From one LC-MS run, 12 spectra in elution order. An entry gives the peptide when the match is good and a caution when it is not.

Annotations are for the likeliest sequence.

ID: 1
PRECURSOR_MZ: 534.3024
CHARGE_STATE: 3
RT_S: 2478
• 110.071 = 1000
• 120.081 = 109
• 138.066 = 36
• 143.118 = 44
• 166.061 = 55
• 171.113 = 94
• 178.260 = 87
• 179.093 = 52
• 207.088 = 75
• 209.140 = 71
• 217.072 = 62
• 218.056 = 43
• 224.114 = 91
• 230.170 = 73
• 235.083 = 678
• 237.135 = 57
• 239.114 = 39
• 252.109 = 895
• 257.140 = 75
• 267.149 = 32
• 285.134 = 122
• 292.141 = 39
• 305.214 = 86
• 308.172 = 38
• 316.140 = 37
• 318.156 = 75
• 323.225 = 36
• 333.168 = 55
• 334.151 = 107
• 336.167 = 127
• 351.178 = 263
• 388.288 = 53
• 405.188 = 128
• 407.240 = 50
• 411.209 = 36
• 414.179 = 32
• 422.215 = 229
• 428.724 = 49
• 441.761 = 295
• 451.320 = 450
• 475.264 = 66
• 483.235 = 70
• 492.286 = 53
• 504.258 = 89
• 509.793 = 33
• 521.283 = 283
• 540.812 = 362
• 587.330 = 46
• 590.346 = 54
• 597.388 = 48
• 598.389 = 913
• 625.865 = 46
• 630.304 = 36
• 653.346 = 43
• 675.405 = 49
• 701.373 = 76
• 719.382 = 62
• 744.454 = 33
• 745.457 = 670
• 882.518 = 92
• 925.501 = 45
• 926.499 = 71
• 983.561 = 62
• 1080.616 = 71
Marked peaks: 451.320: y1 +K(+304.21) | 598.389: y2 +F | 745.457: y3 +F | 882.518: y4 +H | 441.761: y4^2 | 983.561: y5 +T | 492.286: y5^2 | 1080.616: y6 +P | 540.812: y6^2 | 590.346: y7^2 +V | 625.865: y8^2 +A | 675.405: y9^2 +V | 252.109: b2 +NH | 351.178: b3 +V | 422.215: b4 +A | 521.283: b5 +V | 719.382: b7 +PT | 428.724: b8^2 +H | 235.083: b2-17 | 333.168: b3-18 | 334.151: b3-17 | 405.188: b4-17 | 504.258: b5-17 | 701.373: b7-18 | 224.114: a2 | 143.118: int. VA-28 | 171.113: int. VA | 209.140: int. HV-28 | 237.135: int. HV | 239.114: int. TH | 257.140: int. HF-28 | 285.134: int. HF | 308.172: int. HVA | 318.156: int. PTH-18 | 336.167: int. PTH | 407.240: int. HVAV | 483.235: int. PTHF | 630.304: int. PTHFF | 110.071: immonium H | 120.081: immonium F | 305.214: tag ion
Assignment: NHVAVPTHFFK(+304.21), probability 99%
Matched intensity: 88%

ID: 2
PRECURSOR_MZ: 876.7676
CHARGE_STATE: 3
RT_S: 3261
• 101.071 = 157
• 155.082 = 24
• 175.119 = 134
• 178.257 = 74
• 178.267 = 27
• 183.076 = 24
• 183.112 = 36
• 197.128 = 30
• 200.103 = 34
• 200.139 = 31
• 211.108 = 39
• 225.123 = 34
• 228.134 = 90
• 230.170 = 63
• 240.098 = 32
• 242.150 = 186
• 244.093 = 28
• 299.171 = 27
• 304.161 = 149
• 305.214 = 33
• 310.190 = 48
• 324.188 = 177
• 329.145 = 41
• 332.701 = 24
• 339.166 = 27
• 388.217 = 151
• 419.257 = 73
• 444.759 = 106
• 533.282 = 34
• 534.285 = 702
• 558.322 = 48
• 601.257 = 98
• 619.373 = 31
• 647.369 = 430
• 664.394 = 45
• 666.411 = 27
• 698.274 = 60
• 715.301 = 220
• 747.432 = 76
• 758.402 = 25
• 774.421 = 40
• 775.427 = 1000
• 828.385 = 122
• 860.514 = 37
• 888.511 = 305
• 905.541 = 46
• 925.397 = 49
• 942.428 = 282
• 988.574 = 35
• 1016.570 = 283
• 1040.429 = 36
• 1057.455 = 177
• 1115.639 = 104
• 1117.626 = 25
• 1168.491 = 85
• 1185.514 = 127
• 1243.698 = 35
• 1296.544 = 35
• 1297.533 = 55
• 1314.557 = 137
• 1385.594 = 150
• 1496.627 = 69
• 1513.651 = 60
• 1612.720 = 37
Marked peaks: 175.119: y1 +R | 304.161: y2 +E | 601.257: y5 +D(-18.01)AE | 715.301: y6 +N | 828.385: y7 +L | 942.428: y8 +N | 1057.455: y9 +D | 1185.514: y10 +Q | 1314.557: y11 +E | 1385.594: y12 +A | 1513.651: y13 +Q | 1612.720: y14 +V | 419.257: b1 +(+304.21)-N | 534.285: b2 +D | 647.369: b3 +L | 775.427: b4 +Q | 888.511: b5 +L | 1016.570: b6 +Q | 1115.639: b7 +V | 1243.698: b8 +Q | 698.274: y6-17 | 925.397: y8-17 | 1040.429: y9-17 | 1168.491: y10-17 | 1296.544: y11-18 | 1297.533: y11-17 | 1496.627: y13-17 | 758.402: b4-17 | 619.373: a3 | 747.432: a4 | 860.514: a5 | 988.574: a6 | 200.103: int. QA | 200.139: int. QV-28 | 228.134: int. QV | 242.150: int. LQ | 244.093: int. QD | 299.171: int. VQA | 329.145: int. QAE | 101.071: immonium Q | 305.214: tag ion
Assignment: (+304.21)-NDLQLQVQAEQDNLND(-18.01)AEER, probability 60%; else (+304.21)-NDLQLQVQAEQDNLNDAE(-18.01)ER, probability 30%
Same sequence; the site is what is uncertain.

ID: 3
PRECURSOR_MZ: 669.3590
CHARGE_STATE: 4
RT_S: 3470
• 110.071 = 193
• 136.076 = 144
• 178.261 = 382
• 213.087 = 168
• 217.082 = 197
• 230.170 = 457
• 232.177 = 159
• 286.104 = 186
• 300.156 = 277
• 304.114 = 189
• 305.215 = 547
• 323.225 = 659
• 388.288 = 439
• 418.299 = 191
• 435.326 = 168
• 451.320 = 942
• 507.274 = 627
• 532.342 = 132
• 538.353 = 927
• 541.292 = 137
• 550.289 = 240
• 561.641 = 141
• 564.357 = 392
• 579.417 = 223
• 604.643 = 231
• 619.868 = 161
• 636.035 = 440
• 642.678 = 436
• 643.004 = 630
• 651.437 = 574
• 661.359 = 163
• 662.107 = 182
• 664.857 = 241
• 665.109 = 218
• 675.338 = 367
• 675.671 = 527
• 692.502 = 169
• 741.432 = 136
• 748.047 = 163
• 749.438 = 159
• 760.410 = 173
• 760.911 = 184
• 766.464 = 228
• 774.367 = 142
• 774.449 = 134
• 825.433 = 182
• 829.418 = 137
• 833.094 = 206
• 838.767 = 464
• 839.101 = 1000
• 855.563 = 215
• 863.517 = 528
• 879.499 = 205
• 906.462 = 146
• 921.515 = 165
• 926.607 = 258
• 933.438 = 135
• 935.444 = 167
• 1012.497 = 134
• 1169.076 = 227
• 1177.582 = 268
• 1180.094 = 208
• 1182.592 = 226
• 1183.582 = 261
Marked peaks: 451.320: y1 +K(+304.21) | 538.353: y2 +S | 651.437: y3 +L | 766.464: y4 +D | 863.517: y5 +P | 774.367: y10^2 | 418.299: b1 +(+304.21)-L | 532.342: b2 +N | 564.357: b4^2 +YK(+304.21) | 760.410: b7^2 +PQE(+37.95) | 906.462: b9^2 +EY | 1012.497: b11^2 +PD | 749.438: y4-17 | 664.857: p-18^4 | 665.109: p-17^4 | 136.076: immonium Y | 305.215: tag ion | 760.911: b7^2 isotope
Assignment: (+304.21)-LNYK(+304.21)PQEEYPDLSK(+304.21) + a calcium ion in place of two protons (+37.947 Da) (site open), probability 90%

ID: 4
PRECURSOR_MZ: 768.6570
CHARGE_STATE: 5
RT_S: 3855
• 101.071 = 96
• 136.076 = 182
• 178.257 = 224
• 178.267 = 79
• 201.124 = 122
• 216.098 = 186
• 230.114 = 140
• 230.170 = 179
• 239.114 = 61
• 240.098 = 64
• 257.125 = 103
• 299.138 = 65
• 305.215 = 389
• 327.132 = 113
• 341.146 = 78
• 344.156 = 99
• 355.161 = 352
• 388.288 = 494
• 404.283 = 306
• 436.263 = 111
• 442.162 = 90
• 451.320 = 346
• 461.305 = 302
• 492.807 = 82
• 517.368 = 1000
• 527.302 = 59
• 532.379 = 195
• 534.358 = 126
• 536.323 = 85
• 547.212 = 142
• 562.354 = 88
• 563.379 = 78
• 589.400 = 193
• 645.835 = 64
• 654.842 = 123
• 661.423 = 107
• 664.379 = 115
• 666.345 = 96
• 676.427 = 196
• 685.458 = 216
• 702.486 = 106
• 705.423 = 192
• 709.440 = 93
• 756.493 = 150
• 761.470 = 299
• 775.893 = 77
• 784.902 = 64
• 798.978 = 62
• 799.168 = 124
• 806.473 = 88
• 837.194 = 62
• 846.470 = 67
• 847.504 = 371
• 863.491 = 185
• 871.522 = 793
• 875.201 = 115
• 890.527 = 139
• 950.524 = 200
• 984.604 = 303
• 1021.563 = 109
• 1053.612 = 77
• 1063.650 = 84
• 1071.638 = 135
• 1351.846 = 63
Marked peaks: 451.320: y1 +K(+304.21) | 563.379: y4^2 +EIK(+304.21) | 1351.846: y6 +PE | 676.427: y6^2 | 798.978: y9^2 +SAS | 847.504: y10^2 +P | 1063.650: y11^2 +K(+304.21) | 709.440: y11^3 | 761.470: y13^3 +GV | 799.168: y14^3 +L | 875.201: y16^3 +DI | 532.379: b2 +VK(+304.21) | 661.423: b3 +E | 890.527: b5 +TQ | 527.302: b6^2 +Y | 666.345: b8^2 +YD | 442.162: int. YYD | 589.400: int. GVK(+304.21) | 702.486: int. LGVK(+304.21) | 101.071: immonium Q | 136.076: immonium Y | 305.215: tag ion
Assignment: VK(+304.21)ETQYYDILGVK(+304.21)PSASPEEIK(+304.21)K(+304.21), probability 99%
Matched intensity: 31%

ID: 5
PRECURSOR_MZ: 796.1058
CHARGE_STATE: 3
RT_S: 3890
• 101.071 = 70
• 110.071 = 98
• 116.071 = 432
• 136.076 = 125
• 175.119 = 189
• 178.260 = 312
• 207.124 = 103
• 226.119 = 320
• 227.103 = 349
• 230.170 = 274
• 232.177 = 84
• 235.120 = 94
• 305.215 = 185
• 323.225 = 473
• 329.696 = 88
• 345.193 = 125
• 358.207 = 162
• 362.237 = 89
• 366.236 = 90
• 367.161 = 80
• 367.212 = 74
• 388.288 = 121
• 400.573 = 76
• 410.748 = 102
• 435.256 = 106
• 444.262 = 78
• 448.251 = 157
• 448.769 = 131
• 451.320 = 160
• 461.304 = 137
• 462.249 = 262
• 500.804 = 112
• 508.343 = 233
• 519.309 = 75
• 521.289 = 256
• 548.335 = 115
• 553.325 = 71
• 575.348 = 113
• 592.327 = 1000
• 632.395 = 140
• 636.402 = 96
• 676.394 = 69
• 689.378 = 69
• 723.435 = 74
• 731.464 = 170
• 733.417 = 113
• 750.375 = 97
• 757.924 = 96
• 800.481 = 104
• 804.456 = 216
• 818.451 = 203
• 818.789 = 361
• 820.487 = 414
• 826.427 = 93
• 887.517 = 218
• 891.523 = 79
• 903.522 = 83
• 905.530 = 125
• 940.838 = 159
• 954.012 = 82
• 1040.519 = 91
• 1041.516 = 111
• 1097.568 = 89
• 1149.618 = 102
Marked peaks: 451.320: y1 +K(+304.21) | 508.343: y2 +G | 636.402: y3 +Q | 723.435: y4 +S | 820.487: y5 +P | 410.748: y5^2 | 891.523: y6 +A | 519.309: b2 +(+304.21)-VD | 632.395: b3 +L | 731.464: b4 +V | 905.530: b6 +SS | 800.481: b5-18 | 887.517: b6-18 | 101.071: immonium Q | 305.215: tag ion
Assignment: (+304.21)-VDLVSSLSSSSEAPSQGK(+304.21), probability 99%
Matched intensity: 21% | Peptide ends: one end was not made by the enzyme

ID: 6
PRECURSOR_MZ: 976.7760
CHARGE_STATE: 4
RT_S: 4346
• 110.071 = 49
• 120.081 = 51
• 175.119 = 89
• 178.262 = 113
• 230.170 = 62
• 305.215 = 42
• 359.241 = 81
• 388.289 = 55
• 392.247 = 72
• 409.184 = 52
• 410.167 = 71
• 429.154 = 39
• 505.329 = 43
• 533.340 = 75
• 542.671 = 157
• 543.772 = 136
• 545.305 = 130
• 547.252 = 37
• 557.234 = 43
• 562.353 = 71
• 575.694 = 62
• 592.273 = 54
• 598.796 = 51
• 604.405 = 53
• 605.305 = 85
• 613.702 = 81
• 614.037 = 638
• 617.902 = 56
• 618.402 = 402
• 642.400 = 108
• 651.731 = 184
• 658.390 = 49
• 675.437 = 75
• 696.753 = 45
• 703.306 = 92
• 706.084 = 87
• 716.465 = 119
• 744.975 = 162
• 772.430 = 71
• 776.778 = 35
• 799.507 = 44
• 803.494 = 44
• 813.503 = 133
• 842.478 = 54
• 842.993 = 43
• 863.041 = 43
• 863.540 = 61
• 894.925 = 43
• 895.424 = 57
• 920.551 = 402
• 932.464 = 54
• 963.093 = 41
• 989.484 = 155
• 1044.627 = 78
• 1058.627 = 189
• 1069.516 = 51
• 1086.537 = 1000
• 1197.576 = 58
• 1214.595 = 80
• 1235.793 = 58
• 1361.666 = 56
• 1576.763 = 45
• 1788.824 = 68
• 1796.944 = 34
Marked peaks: 175.119: y1 +R | 359.241: y3 +AI | 545.305: y5 +GE | 658.390: y6 +I | 772.430: y7 +N | 932.464: y8 +C(+57.02) | 989.484: y9 +G | 1086.537: y10 +P | 543.772: y10^2 | 1214.595: y11 +Q | 1361.666: y12 +F | 1576.763: y15 +GGT | 1788.824: y17 +PN(+0.98) | 894.925: y17^2 | 392.247: b1 +(+304.21)-S | 505.329: b2 +I | 562.353: b3 +G | 675.437: b4 +I | 803.494: b5 +Q | 1235.793: b6 +K(+304.21) | 618.402: b6^2 | 716.465: b8^2 +PV | 744.975: b9^2 +G | 813.503: b10^2 +H | 542.671: b10^3 | 863.041: b11^2 +V | 575.694: b11^3 | 920.551: b12^2 +D | 614.037: b12^3 | 651.731: b13^3 +I | 1058.627: b14^2 +Y | 706.084: b14^3 | 776.778: b16^3 +PN(+0.98) | 1069.516: y10-17 | 1197.576: y11-17 | 598.796: y11-18^2 | 409.184: int. GHVD | 429.154: int. PGC(+57.02)N | 605.305: int. PVGHVD | 110.071: immonium H | 120.081: immonium F | 305.215: tag ion | 863.540: b11^2 isotope | 895.424: y17^2 isotope
Assignment: (+304.21)-SIGIQK(+304.21)PVGHVDIYPN(+0.98)GGTFQPGC(+57.02)NIGEAIR, probability 95%
Matched intensity: 82%

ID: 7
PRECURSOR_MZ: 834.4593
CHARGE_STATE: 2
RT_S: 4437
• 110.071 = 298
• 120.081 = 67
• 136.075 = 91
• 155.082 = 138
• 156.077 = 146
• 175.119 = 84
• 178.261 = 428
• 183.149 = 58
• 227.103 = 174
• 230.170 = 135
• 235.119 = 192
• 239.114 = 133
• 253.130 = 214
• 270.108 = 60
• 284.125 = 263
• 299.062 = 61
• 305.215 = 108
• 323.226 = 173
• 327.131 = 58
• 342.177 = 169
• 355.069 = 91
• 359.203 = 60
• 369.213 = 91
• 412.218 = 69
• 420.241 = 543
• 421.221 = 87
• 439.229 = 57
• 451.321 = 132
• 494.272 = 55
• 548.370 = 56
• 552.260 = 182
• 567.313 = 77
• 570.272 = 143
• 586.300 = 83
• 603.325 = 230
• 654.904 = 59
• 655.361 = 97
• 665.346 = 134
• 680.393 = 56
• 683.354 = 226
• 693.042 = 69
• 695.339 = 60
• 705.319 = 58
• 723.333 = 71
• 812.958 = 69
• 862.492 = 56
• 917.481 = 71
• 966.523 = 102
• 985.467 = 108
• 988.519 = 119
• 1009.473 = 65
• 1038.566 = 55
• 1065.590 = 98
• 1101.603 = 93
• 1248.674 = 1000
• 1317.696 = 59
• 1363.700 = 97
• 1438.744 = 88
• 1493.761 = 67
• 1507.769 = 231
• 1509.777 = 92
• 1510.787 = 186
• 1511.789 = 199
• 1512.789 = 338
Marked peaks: 175.119: y1 +R | 359.203: y3 +PS | 603.325: y5 +PF | 917.481: y8 +SQV | 988.519: y9 +A | 1101.603: y10 +L | 1248.674: y11 +F | 420.241: b1 +(+304.21)-N(+0.98) | 567.313: b2 +F | 680.393: b3 +L | 966.523: b6 +ASQ | 1065.590: b7 +V | 342.177: y3-17 | 586.300: y5-17 | 412.218: int. SQVP | 120.081: immonium F | 305.215: tag ion
Assignment: (+304.21)-N(+0.98)FLASQVPFPSR, probability 99%
Matched intensity: 34%

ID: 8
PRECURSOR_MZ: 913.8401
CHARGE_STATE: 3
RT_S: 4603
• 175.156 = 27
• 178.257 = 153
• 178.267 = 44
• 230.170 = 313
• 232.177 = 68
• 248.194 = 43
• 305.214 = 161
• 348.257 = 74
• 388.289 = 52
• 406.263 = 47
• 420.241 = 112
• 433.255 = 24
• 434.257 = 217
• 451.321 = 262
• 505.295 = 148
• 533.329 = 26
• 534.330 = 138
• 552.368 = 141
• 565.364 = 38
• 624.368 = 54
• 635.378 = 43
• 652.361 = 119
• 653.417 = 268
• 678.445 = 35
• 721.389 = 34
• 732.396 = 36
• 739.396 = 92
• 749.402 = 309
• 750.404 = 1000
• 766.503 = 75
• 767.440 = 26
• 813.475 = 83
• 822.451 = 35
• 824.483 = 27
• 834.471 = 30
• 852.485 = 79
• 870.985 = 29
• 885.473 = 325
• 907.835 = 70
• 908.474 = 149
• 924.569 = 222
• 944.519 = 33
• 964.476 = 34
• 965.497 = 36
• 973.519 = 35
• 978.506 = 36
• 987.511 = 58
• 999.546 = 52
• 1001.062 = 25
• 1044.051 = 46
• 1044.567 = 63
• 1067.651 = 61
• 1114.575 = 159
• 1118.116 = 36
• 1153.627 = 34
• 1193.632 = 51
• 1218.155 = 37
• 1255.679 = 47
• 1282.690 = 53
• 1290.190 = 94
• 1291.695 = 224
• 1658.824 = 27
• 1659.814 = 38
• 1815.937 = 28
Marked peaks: 451.321: y1 +K(+304.21) | 552.368: y2 +T | 653.417: y3 +T | 766.503: y4 +I | 924.569: y6 +GT | 1193.632: y9 +D(-18.01)GD | 813.475: y10^2 +K(+304.21) | 870.985: y11^2 +D | 944.519: y12^2 +F | 1001.062: y13^2 +L | 1118.116: y15^2 +FS | 1153.627: y16^2 +A | 434.257: b1 +(+304.21)-E | 505.295: b2 +A | 652.361: b3 +F | 739.396: b4 +S | 852.485: b5 +L | 999.546: b6 +F | 1114.575: b7 +D | 822.451: b9^2 +K(+304.21)D(-18.01) | 1815.937: b11 +GD | 908.474: b11^2 | 987.511: b13^2 +GT | 1044.051: b14^2 +I | 721.389: b4-18 | 834.471: b5-18 | 978.506: b13-18^2 | 406.263: a1 | 624.368: a3 | 824.483: a5 | 907.835: p-18^3 | 305.214: tag ion
Assignment: (+304.21)-EAFSLFDK(+304.21)D(-18.01)GDGTITTK(+304.21), probability 80%; else (+304.21)-EAFSLFDK(+304.21)DGD(-18.01)GTITTK(+304.21), probability 10%
Same sequence; the site is what is uncertain.

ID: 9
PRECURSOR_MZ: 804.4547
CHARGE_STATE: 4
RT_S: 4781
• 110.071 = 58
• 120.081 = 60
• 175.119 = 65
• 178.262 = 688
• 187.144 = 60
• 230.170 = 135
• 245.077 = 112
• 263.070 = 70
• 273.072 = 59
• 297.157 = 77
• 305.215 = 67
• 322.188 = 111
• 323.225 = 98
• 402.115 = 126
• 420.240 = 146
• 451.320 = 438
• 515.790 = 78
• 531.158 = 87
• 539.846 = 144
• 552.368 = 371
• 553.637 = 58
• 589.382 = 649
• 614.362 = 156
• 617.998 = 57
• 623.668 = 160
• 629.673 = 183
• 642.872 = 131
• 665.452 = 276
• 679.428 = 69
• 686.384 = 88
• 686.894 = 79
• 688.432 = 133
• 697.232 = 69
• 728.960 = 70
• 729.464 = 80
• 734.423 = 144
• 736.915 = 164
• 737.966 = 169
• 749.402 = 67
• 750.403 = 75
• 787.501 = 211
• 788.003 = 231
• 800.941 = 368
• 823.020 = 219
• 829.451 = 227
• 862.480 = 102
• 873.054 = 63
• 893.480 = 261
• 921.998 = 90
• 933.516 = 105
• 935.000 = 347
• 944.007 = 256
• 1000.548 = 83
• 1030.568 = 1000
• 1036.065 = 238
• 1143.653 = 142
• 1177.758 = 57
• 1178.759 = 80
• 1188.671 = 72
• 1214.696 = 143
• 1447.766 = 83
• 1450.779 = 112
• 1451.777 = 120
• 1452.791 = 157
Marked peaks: 175.119: y1 +R | 322.188: y2 +F | 734.423: y6 | 862.480: y7 +Q | 933.516: y8 +A | 1030.568: y9 +P | 515.790: y9^2 | 1143.653: y10 +L | 1214.696: y11 +A | 614.362: b9^2 | 642.872: b10^2 +G | 686.384: b11^2 +S | 736.915: b12^2 +T | 800.941: b13^2 +Q | 829.451: b14^2 +G | 893.480: b15^2 +Q | 944.007: b16^2 +T | 1000.548: b17^2 +I | 1036.065: b18^2 +A | 935.000: b16-18^2 | 297.157: int. PAQ | 120.081: immonium F | 305.215: tag ion
Assignment: (+304.21)-QTVNRGPGLGSTQGQTIALPAQGLIEFR with an M+1 precursor, probability 90%
Matched intensity: 41%

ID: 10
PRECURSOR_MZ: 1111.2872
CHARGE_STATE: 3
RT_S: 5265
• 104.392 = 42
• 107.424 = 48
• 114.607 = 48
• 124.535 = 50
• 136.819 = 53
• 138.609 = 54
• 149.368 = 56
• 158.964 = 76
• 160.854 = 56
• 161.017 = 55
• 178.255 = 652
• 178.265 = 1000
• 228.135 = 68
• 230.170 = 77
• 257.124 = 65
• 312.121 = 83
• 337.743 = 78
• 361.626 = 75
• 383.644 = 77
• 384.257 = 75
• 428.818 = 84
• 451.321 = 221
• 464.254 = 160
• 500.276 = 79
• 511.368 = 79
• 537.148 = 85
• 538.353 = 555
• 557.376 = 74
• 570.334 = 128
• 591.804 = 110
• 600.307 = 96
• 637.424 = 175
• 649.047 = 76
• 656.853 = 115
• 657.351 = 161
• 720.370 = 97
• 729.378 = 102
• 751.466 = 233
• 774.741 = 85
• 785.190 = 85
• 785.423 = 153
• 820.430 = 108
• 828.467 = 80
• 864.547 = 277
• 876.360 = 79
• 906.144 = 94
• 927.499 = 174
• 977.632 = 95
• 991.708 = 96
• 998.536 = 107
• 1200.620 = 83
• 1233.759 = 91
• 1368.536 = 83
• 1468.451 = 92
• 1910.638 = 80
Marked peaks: 451.321: y1 +K(+304.21) | 538.353: y2 +S | 637.424: y3 +V | 751.466: y4 +N | 864.547: y5 +L | 977.632: y6 +I | 1233.759: y8 +QQ | 570.334: b3 +(+304.21)-AGH | 785.423: b5 +QS | 927.499: b7 +AA | 464.254: b7^2 | 998.536: b8 +A | 600.307: b10^2 +SN | 656.853: b11^2 +L | 720.370: b13-17^2 | 820.430: b15-17^2 | 657.351: b11^2 isotope
Assignment: (+304.21)-AGHQSAAASNLSGLSLQEAQQILNVSK(+304.21) with an M+1 precursor, probability 98%
Matched intensity: 40%

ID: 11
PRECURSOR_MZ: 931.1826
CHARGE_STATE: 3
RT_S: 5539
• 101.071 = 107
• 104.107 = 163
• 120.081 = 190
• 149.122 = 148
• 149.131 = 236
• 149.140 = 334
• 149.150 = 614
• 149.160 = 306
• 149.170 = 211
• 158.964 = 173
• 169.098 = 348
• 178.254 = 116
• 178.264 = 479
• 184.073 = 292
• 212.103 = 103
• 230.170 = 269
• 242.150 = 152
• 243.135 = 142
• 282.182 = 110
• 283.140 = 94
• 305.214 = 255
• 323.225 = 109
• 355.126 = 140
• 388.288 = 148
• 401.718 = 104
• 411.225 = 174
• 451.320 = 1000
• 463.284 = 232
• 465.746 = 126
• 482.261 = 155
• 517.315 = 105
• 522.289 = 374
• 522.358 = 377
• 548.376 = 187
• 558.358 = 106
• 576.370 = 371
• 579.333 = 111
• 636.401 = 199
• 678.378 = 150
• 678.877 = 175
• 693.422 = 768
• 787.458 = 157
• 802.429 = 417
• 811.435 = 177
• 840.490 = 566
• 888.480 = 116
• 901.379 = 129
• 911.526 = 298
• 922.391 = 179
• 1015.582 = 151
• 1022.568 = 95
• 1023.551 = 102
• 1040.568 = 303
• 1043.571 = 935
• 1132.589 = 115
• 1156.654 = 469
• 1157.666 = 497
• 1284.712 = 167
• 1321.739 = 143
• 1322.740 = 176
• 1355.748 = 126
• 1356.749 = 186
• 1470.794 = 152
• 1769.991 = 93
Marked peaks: 451.320: y1 +K(+304.21) | 522.358: y2 +A | 636.401: y3 +N | 693.422: y4 +G | 840.490: y5 +F | 911.526: y6 +A | 1040.568: y7 +E | 463.284: b2 +(+304.21)-GT | 576.370: b3 +L | 802.429: b5 +ED(-18.01) | 1043.571: b7 +QI | 1156.654: b8 +I | 1022.568: y7-18 | 1023.551: y7-17 | 558.358: b3-18 | 548.376: a3 | 1015.582: a7 | 212.103: int. NP | 242.150: int. QI | 243.135: int. LE | 283.140: int. ANP | 355.126: int. ED(-18.01)Q | 101.071: immonium Q | 120.081: immonium F | 305.214: tag ion | 1157.666: b8 isotope
Assignment: (+304.21)-GTLED(-18.01)QIISANPLLEAFGNAK(+304.21), probability 60%; else (+304.21)-GTLE(-18.01)DQIISANPLLEAFGNAK(+304.21), probability 30%
Same sequence; the site is what is uncertain.

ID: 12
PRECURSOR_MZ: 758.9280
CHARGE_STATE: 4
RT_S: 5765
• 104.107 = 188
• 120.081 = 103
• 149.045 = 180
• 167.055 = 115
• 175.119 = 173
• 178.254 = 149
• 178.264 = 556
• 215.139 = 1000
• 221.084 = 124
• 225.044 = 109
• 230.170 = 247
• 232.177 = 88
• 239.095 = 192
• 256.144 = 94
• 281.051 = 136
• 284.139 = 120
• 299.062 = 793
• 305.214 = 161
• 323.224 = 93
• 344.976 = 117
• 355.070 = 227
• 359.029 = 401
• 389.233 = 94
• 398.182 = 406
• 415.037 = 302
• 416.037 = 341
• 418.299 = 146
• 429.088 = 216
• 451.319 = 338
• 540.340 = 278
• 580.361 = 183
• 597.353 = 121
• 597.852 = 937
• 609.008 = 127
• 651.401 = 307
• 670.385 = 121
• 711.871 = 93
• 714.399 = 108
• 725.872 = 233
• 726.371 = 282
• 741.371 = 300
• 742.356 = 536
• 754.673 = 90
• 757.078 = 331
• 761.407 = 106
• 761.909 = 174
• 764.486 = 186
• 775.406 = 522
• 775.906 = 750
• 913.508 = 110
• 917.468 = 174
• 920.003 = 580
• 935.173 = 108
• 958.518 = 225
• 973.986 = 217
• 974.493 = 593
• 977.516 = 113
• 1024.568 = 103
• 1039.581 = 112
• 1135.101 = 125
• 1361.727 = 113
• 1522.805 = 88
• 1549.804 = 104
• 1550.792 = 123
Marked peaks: 451.319: y1 +K(+304.21) | 580.361: y2 +E | 651.401: y3 +A | 764.486: y4 +I | 920.003: y14^2 | 977.516: y15^2 +D | 418.299: b1 +(+304.21)-L | 540.340: b4^2 +NK(+304.21)D | 597.852: b5^2 +D | 1135.101: b15^2 | 754.673: p-17^4 | 305.214: tag ion
Assignment: (+304.21)-LNK(+304.21)DDPIGNINLAMEIAEK(+304.21) with a sodium ion in place of a proton (+21.982 Da); the site is not settled, probability 40%

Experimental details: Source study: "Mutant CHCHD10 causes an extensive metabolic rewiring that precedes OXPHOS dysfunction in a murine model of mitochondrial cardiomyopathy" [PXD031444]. The sample analysed here came from Mus musculus. Conditions of this sample: material: heart. Proteolysis was carried out with trypsin. For these measurements the instrument was Orbitrap Fusion Lumos and fragmentation was done by HCD.